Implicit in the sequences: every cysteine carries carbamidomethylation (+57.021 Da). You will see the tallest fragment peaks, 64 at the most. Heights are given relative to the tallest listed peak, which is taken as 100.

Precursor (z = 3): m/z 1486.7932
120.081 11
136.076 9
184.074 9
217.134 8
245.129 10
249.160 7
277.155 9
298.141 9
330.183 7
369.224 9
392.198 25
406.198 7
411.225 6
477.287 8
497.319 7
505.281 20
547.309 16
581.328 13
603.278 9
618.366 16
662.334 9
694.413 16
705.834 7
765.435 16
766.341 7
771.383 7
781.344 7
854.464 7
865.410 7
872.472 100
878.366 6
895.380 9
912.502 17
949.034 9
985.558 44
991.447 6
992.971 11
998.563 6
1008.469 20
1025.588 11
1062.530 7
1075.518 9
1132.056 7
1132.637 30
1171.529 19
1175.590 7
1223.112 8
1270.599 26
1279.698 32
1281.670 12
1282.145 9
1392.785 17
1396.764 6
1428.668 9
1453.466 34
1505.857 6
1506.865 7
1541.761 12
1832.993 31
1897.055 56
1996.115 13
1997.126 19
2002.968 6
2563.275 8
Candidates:
  IYEPDYNLYVSALCSTLFISIVPFFILFFIPIDGTIEK 0.99
Explained intensity: 69%
Bond coverage: 20 of 37
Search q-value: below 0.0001
From protein: Protein catecholamines up (101743042, A0A8R1WJV8)
Protein positions: 48-85
Species: Bombyx mori
Observed mass: 4457.358 Da
Order not fixed by the main ion series: I1-Y2, P4-Y6, S11-A12, C14-L17, F18-I21, P23-F25, P31-I32, G34-K38
Fragment assignments:
120.08: immonium F
136.08: immonium Y
217.13: int(PF-CO)
245.13: int(PF)
249.16: a2
277.16: b2
392.20: int(PFF)
406.20: b3
505.28: int(PFFI)
547.31: y5
603.28: int(PDYNL)
618.37: int(PFFIL)
662.33: y6
765.44: int(PFFILF)
766.34: int(PDYNLY)
781.34: b6
854.46: y8-H2O
872.47: y8
878.37: b7-NH3
895.38: b7
949.03: y16²⁺
985.56: y9
991.45: b8-NH3
998.56: y17²⁺
1008.47: b8
1132.64: y10
1171.53: b9
1270.60: b10
1279.70: y11
1392.79: y12
1428.67: b12
1505.86: y13
1506.87: y13 13C
1541.76: b13
1897.06: y16
1996.12: y17
1997.13: y17 13C
2002.97: b17

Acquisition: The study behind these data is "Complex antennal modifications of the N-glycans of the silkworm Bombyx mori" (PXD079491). The analysed material came from Bombyx mori. Silkworm proteins, HILIC-enriched and trypsin-digested in solution (or gel bands in-gel digested), run on an Ultimate 3000 nano-HPLC with PepMap precolumn and a Q Exactive HF by LC-MS/MS. Sample details: extract: HILIC glycopeptide enrichment, trypsin in-solution digest. Digestion of the proteins employed trypsin. Acquisition: HCD on Q Exactive HF.